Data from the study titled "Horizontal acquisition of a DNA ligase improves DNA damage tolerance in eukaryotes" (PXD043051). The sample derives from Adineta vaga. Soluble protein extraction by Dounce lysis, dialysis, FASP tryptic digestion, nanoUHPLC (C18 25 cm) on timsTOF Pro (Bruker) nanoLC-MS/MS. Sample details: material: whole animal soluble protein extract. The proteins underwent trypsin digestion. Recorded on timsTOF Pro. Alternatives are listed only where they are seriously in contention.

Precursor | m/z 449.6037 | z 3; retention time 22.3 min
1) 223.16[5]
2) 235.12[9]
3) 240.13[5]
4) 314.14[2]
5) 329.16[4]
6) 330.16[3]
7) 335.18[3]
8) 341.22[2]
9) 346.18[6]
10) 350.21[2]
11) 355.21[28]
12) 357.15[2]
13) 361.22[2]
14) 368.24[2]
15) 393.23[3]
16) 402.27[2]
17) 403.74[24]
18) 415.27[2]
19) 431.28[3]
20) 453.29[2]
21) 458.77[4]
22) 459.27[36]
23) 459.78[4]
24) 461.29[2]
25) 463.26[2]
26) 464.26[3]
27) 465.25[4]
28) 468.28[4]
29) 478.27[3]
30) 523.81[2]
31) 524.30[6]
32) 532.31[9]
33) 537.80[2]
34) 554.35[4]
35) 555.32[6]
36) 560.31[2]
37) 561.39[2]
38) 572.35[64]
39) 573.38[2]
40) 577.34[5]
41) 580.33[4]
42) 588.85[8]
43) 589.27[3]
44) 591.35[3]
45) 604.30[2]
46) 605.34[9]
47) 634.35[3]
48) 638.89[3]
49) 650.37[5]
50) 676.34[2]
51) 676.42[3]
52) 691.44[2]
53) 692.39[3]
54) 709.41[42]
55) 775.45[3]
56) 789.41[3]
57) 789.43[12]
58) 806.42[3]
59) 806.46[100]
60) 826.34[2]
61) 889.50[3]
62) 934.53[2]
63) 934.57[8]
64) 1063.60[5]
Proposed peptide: AVLEKPHIINGR
Certainty: 99%
PTMs: none
Molecular formula: C60H103N19O16
Theoretical neutral mass: 1345.7830 Da
Mass error: +4.6 ppm
Matched intensity: 75%
Ion assignments:
| m/z | ion |
|---|---|
| 346.18 | y3+ |
| 459.27 | y4+ |
| 572.35 | y5+ |
| 709.41 | y6+ |
| 355.21 | y6++ |
| 806.46 | y7+ |
| 403.74 | y7++ |
| 934.57 | y8+ |
| 1063.60 | y9+ |
| 532.31 | y9++ |
| 588.85 | y10++ |
| 775.45 | b7+ |
| 329.16 | y3-NH3+ |
| 555.32 | y5-NH3+ |
| 692.39 | y6-NH3+ |
| 789.43 | y7-NH3+ |
| 580.33 | y10-NH3++ |
| 524.30 | b5-NH3+ |
| 235.12 | PH internal |
| 341.22 | IIN internal |
| 468.28 | LEKP internal |